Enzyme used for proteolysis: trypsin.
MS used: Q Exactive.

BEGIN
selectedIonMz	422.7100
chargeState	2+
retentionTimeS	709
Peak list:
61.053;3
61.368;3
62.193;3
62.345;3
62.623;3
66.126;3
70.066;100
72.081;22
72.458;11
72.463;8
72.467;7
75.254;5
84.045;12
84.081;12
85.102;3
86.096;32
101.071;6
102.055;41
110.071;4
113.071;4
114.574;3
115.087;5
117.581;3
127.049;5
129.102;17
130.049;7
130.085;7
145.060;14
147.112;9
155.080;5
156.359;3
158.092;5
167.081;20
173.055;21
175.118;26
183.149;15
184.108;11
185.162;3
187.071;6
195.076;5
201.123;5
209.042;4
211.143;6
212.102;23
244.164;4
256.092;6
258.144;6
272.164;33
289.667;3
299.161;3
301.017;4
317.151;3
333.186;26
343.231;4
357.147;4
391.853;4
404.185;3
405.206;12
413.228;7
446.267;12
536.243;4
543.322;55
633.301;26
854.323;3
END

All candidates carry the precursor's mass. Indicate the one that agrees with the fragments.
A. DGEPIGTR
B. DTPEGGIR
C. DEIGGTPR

Candidate A. The matched b and y ions number 6 for A, 1 for B and 1 for C.

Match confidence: 0.99
Annotation: 70.066 -> imm(P) | 84.045 -> imm(E-H2O) | 86.096 -> imm(L/I) | 102.055 -> imm(E) | 145.060 -> a2 | 158.092 -> y1-NH3 | 173.055 -> b2 | 175.118 -> y1 | 183.149 -> internal PI-CO | 187.071 -> internal GE | 211.143 -> internal PI | 272.164 -> y5++ | 333.186 -> y3 | 446.267 -> y4 | 543.322 -> y5